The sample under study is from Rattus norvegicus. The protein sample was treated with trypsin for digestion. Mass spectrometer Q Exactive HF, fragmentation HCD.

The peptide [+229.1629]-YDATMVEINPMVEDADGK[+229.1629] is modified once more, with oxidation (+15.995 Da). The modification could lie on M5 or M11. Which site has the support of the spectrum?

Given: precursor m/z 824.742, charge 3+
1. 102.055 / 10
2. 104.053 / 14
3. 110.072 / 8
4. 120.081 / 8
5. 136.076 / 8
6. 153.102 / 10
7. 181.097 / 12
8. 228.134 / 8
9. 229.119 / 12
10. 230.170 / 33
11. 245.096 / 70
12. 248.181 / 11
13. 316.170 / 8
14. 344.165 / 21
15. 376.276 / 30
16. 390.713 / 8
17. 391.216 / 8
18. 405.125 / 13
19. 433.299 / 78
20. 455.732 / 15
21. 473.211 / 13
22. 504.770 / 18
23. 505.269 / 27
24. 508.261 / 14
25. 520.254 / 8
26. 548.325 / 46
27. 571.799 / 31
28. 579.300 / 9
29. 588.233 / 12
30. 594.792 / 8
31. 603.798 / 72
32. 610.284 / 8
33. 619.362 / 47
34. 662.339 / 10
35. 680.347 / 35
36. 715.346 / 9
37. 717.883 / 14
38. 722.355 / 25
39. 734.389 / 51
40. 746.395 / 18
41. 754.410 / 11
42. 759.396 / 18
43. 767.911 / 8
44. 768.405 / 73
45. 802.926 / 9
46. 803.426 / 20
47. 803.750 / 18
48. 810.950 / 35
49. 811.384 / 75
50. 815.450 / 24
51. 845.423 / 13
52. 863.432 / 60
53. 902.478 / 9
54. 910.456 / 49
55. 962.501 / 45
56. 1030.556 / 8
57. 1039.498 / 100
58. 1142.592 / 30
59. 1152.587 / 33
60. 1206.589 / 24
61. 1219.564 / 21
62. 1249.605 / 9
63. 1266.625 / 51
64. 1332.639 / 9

Position of the modification: M11. Written out: [+229.1629]-YDATMVEINPM[+15.9949]VEDADGK[+229.1629]. With the modification on M11 there is a fit to y9^2 at 603.798, b5 at 811.384 and b7 at 1039.498; with it on M5 there is not.

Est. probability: 99%
Explained peaks:
| m/z | ion |
|---|---|
| 1039.498 | b7 |
| 433.299 | y2 |
| 811.384 | b5 |
| 603.798 | y9^2 |
| 245.096 | int(PM[+15.9949]) |
| 863.432 | y6 |
| 1266.625 | b9 |
| 734.389 | y5 |
| 910.456 | b6 |
| 619.362 | y4 |
| 548.325 | y3 |
| 962.501 | y7 |
| 680.347 | b4 |
| 1152.587 | b8 |
| 230.170 | whole tag |
| 571.799 | y9-CH4SO^2 |
| 376.276 | y1 |
| 1142.592 | y9-CH4SO |
| 1206.589 | y9 |
| 344.165 | int(PM[+15.9949]V) |
| 104.053 | imm M |
| 508.261 | b2 |
| 845.423 | y6-H2O |
| 473.211 | int(PM[+15.9949]VE) |
| 588.233 | int(PM[+15.9949]VED) |
| 229.119 | int(VE) |
| 662.339 | b4-H2O |
| 102.055 | imm E |
| 1249.605 | b9-NH3 |
| 579.300 | b3 |
| 594.792 | y9-H2O^2 |
| 228.134 | int(IN) |
| 136.076 | imm Y |